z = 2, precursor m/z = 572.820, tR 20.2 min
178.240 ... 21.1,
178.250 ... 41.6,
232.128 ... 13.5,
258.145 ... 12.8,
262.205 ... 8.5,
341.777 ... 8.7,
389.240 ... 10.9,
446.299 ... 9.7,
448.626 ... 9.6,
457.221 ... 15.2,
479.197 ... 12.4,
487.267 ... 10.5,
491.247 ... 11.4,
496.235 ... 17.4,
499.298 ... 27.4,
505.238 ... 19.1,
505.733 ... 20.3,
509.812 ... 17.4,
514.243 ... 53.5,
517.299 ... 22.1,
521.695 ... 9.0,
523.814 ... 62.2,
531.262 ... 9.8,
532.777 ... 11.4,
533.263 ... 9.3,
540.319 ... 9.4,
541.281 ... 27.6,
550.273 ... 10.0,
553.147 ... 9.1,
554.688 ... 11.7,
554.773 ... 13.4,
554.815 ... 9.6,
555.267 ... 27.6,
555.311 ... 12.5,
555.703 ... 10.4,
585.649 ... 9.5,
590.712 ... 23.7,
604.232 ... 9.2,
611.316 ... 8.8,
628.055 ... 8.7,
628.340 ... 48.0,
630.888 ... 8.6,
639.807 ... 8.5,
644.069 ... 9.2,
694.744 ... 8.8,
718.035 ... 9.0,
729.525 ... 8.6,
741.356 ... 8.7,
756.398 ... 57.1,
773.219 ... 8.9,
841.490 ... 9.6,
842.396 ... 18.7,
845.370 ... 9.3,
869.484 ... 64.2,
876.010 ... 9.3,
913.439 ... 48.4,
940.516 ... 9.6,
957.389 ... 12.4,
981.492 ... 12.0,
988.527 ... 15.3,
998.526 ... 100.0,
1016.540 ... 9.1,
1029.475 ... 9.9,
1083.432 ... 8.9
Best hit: RTLQEQLEK
Est. probability: 99%
Modifications: none
Formula: C48H85N15O17
Theoretical neutral mass: 1143.6248 Da
Explained intensity: 33%
Bond coverage: 6 of 8
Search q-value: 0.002
Organism: Homo sapiens
Precursor neutral mass: 1143.625 Da
Order not fixed by the main ion series: T2-Q4
Peak annotations: y2-H2O (258.145) | y3 (389.240) | b4 (499.298) | y4 (517.299) | b5-NH3 (611.316) | b5 (628.340) | b6 (756.398) | a7 (841.490) | b7 (869.484) | b8-NH3 (981.492) | y8 (988.527) | b8 (998.526)

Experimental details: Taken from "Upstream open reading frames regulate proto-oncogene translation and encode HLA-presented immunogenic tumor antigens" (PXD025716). Sample from Homo sapiens. Digestion protocol: none (no protease). Peptide fragmentation: CID.